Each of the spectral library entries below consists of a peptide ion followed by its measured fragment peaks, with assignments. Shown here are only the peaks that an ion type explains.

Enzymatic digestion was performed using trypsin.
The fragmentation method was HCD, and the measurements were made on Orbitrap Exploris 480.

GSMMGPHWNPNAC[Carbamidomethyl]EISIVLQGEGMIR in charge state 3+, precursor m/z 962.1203
110.071  7 (immonium H); 133.043  15 (immonium C(cam)); 159.091  12 (immonium W); 175.119  24 (y1); 185.165  9 (internal-IV-28); 201.123  10 (internal-IS); 212.103  12 (internal-NP); 213.159  8 (internal-IV); 283.140  8 (internal-PNA); 290.080  17 (internal-C[Carbamidomethyl]E)
361.117  7 (internal-AC[Carbamidomethyl]E); 403.163  9 (internal-C[Carbamidomethyl]EI); 476.263  30 (y4); 572.212  8 (internal-PNAC[Carbamidomethyl]E); 605.248  8 (b11^2); 605.307  12 (y5); 640.767  19 (b12^2); 662.328  84 (y6); 698.278  8 (b7); 720.781  9 (b13^2)
773.362  9 (y7-17); 776.795  7 (b14-17^2); 785.303  20 (b14^2); 790.386  73 (y7); 841.846  9 (b15^2); 876.356  12 (b16-18^2); 876.854  22 (b16-17^2); 885.357  13 (b16^2); 903.469  100 (y8); 998.393  42 (b9)
1002.537  100 (y9); 1115.623  30 (y10); 1184.641  7 (y11-18); 1202.654  78 (y11); 1209.487  15 (b11); 1280.527  29 (b12); 1315.748  14 (y12); 1569.595  13 (b14); 1604.812  7 (y14)
Match confidence: 99%

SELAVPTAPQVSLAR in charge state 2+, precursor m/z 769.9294
143.118  1 (internal-AV-28); 157.133  1 (internal-LA-28); 171.112  5 (internal-AV); 175.119  4 (y1); 185.128  4 (internal-LA); 189.086  2 (a2); 198.123  1 (internal-PQ-28); 215.139  2 (internal-EL-28); 217.082  11 (b2); 226.118  2 (internal-PQ)
243.134  2 (internal-EL); 284.196  1 (internal-LAV); 312.155  2 (b3-18); 330.165  23 (b3); 373.208  2 (a4); 383.192  4 (b4-18); 385.729  1 (y7^2); 401.202  26 (b4); 446.271  2 (y4); 472.276  3 (a5)
482.260  3 (b5-18); 500.271  3 (b5); 520.298  6 (y10^2); 841.489  2 (y8); 942.534  2 (y9); 1021.574  2 (y10-18); 1022.571  2 (y10-18 iso1); 1039.587  100 (y10); 1138.657  6 (y11); 1209.694  3 (y12)
Match confidence: 99%

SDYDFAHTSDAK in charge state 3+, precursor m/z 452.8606
110.071  29 (immonium H); 120.081  37 (immonium F); 129.102  49 (y1-18); 130.086  23 (y1-17); 136.075  100 (immonium Y); 147.112  37 (y1); 175.071  47 (a2); 200.139  9 (y2-18); 201.123  5 (y2-17); 203.066  34 (b2)
209.103  8 (internal-AH); 218.150  73 (y2); 235.107  12 (internal-DF-28); 239.114  6 (internal-HT); 251.102  41 (internal-DY-28); 263.103  5 (internal-DF); 279.097  25 (internal-DY); 329.661  9 (y6^2); 356.172  5 (y7-18^2); 365.179  8 (y7^2)
394.124  10 (internal-DYD); 420.207  9 (y4); 426.166  5 (internal-YDF); 438.712  14 (y8^2); 441.172  16 (internal-HTSD); 471.198  4 (internal-DFAH); 496.226  17 (y9^2); 521.255  22 (y5); 577.759  11 (y10^2); 635.270  6 (y11^2)
640.305  7 (y6-18); 658.314  25 (y6); 729.352  18 (y7); 876.417  12 (y8); 919.356  5 (b8-18); 937.366  14 (b8); 991.445  12 (y9)
Match confidence: 99%

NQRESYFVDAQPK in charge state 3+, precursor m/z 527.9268
120.081  100 (immonium F); 129.102  9 (y1-18); 136.075  68 (immonium Y); 147.113  6 (y1); 159.076  3 (internal-DA-28); 187.071  5 (internal-DA); 200.103  3 (internal-AQ); 215.102  5 (internal-VD); 219.149  17 (internal-FV-28); 226.082  3 (b2-17)
226.155  9 (y2-18); 243.109  3 (b2); 244.165  71 (y2); 247.144  5 (internal-FV); 286.140  3 (internal-VDA); 315.130  6 (internal-DAQ); 329.182  3 (y6^2); 354.213  4 (y3-18); 355.196  8 (y3-17); 362.170  5 (internal-FVD)
399.211  3 (b3); 414.197  4 (internal-VDAQ); 433.208  3 (internal-FVDA); 443.261  23 (y4); 541.262  2 (y5-17); 558.288  71 (y5); 587.289  7 (a5); 597.273  8 (b5-18); 598.258  7 (b5-17); 615.284  24 (b5)
657.356  46 (y6); 670.336  5 (y11^2); 750.352  19 (a6); 760.338  3 (b6-18); 761.322  12 (b6-17); 778.347  40 (b6); 804.424  19 (y7); 897.419  14 (a7); 908.388  6 (b7-17); 925.414  18 (b7)
Match confidence: 99%

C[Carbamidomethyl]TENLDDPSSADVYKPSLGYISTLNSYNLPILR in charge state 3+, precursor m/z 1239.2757
133.043  46 (a1); 136.076  29 (immonium Y); 175.119  44 (y1); 185.092  10 (internal-PS); 200.140  9 (internal-NL-28); 226.083  7 (internal-EN-18); 228.135  13 (internal-NL); 231.098  8 (internal-TE); 234.091  54 (a2); 244.075  46 (b2-18)
244.092  16 (internal-EN); 262.086  82 (b2); 280.166  8 (internal-PSL-18); 288.203  16 (y2); 292.166  34 (internal-YK); 298.176  7 (internal-PSL); 339.166  8 (internal-ENL-18); 343.162  7 (internal-NLD); 345.140  11 (internal-TEN); 355.197  8 (internal-PSLG)
357.177  7 (internal-ENL); 373.118  59 (b3-18); 391.128  59 (b3); 458.189  40 (internal-NLDD); 458.224  8 (internal-TENL); 477.176  15 (a4); 481.313  7 (y4-17); 487.161  11 (b4-18); 488.144  19 (b4-17); 498.339  100 (y4)
505.171  66 (b4); 518.262  13 (internal-PSLGY); 557.258  15 (internal-PSSADV); 590.261  18 (a5); 600.246  7 (b5-18); 601.230  27 (b5-17); 611.425  15 (y5); 618.256  43 (b5); 631.346  8 (internal-PSLGYI); 716.258  7 (b6-17)
725.468  18 (y6); 733.284  17 (b6); 831.288  10 (b7-17); 848.312  23 (b7); 888.533  13 (y7); 975.565  16 (y8); 1011.061  9 (y18^2); 1075.108  12 (y19^2); 1089.608  10 (y9)
Match confidence: 99%

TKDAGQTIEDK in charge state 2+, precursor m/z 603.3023
129.102  100 (y1-18); 130.086  6 (y1-17); 147.112  15 (y1); 212.139  5 (b2-18); 230.150  13 (b2); 244.128  5 (y2-18); 257.125  9 (internal-AGQ); 262.139  15 (y2); 269.124  3 (internal-GQT-18); 287.134  9 (internal-GQT)
345.176  8 (b3); 373.170  6 (y3-18); 391.178  5 (y3); 400.217  4 (internal-GQTI); 504.263  4 (y4); 552.779  10 (y10^2); 605.315  6 (y5); 790.394  10 (y7); 861.427  12 (y8); 958.444  5 (y9-18)
976.456  42 (y9)
Match confidence: 99%